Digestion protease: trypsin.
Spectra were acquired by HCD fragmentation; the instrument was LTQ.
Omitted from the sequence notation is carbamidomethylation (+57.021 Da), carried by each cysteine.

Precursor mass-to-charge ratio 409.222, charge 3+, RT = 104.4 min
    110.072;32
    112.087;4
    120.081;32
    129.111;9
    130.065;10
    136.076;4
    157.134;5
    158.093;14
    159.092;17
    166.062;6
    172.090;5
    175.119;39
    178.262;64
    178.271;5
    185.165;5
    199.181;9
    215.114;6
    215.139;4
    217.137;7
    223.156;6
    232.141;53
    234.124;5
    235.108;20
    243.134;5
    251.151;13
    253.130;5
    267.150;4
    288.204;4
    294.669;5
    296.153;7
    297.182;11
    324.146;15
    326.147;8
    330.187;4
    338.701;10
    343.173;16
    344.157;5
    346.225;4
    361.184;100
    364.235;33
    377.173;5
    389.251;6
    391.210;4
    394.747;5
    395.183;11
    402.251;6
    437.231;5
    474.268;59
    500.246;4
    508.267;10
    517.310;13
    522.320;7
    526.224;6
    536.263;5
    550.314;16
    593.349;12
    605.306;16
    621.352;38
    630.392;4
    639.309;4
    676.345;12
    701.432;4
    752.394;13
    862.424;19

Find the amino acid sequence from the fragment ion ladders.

The precursor has m/z 409.222 and charge 3+, which gives a neutral mass of 1224.644 Da.

y series read C-terminus first; origin at water plus a proton (19.018):
y1 175.119: +156.101 = R
y2 232.141: +57.022 = G
y3 361.184: +129.043 = E
y4 474.268: +113.084 = L/I
y5 605.306: +131.038 = M
y6 676.345: +71.039 = A
y7 862.424: +186.079 = W
MH+ minus the last y ion: 363.23 = an unread stretch

b ladder, starting at 1.007 for a proton, read from the N-terminus:
b ion 364.235: +363.228 = an unread stretch
b ion 550.314: +186.079 = W
b ion 621.352: +71.038 = A
b ion 752.394: +131.042 = M

Combined: [gap 363.228]WAMLEGR. These steps give only the mass of each gap. Each L may be isoleucine.

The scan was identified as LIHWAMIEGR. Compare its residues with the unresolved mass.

- LIH: calculated 363.227, observed 363.228
The whole peptide comes to 1224.644 Da, against 1224.644 measured.

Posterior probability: 0.99
Explained peaks: y3 at 361.184; y4 at 474.268; y2 at 232.141; y1 at 175.119; b5 at 621.352; b3 at 364.235; Imm-H at 110.072; y7 at 862.424; Imm-W at 159.092; b4 at 550.314; y5 at 605.306; y3-H2O at 343.173; int HW at 324.146; y1-NH3 at 158.093; int IH at 251.151; b6 at 752.394; y6 at 676.345; int HWA at 395.183; int IHWA at 508.267; a2 at 199.181; int HW-CO at 296.153; a4 at 522.320; y2-NH3 at 215.114; int HWAM at 526.224; int IH-CO at 223.156; y3-H2O++ at 172.090; y3-NH3 at 344.157; int IHW at 437.231; int IE at 243.134; y8++ at 500.246; int IE-CO at 215.139; b3-H2O at 346.225; Imm-R-NH3 at 112.087